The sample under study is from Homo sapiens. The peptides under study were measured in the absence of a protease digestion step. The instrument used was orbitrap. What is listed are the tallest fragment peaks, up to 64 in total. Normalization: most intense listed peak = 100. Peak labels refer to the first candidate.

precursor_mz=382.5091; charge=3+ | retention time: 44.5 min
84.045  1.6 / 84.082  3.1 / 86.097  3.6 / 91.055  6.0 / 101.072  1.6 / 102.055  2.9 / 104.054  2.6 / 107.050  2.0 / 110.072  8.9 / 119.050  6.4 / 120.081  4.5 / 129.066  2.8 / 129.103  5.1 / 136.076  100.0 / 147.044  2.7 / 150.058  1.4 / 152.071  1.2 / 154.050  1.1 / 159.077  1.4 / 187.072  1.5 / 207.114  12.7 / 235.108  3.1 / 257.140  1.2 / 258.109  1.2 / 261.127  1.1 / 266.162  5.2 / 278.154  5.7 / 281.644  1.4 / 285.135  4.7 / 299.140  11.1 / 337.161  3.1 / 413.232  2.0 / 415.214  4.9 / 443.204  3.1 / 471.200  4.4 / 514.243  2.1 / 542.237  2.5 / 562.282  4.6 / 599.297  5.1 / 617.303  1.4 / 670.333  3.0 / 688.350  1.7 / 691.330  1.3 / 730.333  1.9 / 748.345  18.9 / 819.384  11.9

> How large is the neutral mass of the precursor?
Computed: 1144.505 Da. Method: (m/z − 1.00728) × 3.

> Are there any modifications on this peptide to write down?
Modifications to report: none.

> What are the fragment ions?
150.058 → y1
278.154 → y2
415.214 → y3
562.282 → y4
281.644 → y4++
691.330 → y5
748.345 → y6
819.384 → y7
261.127 → y2-NH3
337.161 → y5-H2O++
730.333 → y6-H2O
299.140 → a2
101.072 → internal AG-CO
129.066 → internal AG
159.077 → internal GE-CO
187.072 → internal GE
207.114 → internal YA-CO
235.108 → internal YA
257.140 → internal FH-CO
258.109 → internal AGE
266.162 → internal HK
285.135 → internal FH
413.232 → internal FHK
471.200 → internal GEFH
84.045 → immonium E-H2O
84.082 → immonium K-NH3
102.055 → immonium E
104.054 → immonium M
110.072 → immonium H
120.081 → immonium F
136.076 → immonium Y

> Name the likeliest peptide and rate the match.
{"YYAGEFHKM": 0.99}

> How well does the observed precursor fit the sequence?
Theory gives m/z 382.5077; the error is then +3.8 ppm.